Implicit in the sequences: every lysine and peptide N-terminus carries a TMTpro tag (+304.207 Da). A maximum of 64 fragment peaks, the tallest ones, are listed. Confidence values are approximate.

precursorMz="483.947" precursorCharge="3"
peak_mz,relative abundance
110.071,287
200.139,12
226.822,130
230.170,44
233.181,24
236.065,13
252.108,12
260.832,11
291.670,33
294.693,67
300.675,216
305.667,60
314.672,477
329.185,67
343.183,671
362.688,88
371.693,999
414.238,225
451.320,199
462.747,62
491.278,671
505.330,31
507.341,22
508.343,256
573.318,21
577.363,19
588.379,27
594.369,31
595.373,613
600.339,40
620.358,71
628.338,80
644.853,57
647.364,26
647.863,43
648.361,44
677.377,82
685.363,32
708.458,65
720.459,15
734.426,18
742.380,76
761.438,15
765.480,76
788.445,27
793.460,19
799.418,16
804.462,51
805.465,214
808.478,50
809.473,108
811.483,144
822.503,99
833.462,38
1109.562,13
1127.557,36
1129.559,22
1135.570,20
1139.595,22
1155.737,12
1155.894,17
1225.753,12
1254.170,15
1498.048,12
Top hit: ADHGGISGK (near certain, 99%)
PTMs: only the fixed ones
Elemental formula: C50[13C]14H106N14[15N]4O19
Calculated monoisotopic mass: 1448.8233 Da
Intensity explained: 69%
Bonds covered: 7 of 8
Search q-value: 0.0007
Precursor neutral mass: 1448.819 Da
Labelled peaks: {"110.071": "immonium H", "252.108": "internal HGG", "305.667": "b(3)-H2O++", "314.672": "b(3)++", "343.183": "b(4)++", "362.688": "b(5)-H2O++", "371.693": "b(5)++", "451.320": "y(1)+", "462.747": "b(7)-H2O++", "491.278": "b(2)+", "508.343": "y(2)+", "577.363": "y(3)-H2O+", "595.373": "y(3)+", "600.339": "a(3)+", "628.338": "b(3)+", "685.363": "b(4)+", "708.458": "y(4)+", "742.380": "b(5)+", "765.480": "y(5)+", "822.503": "y(6)+"}

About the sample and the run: Cleavage enzyme: trypsin. The data come from Orbitrap Fusion Lumos.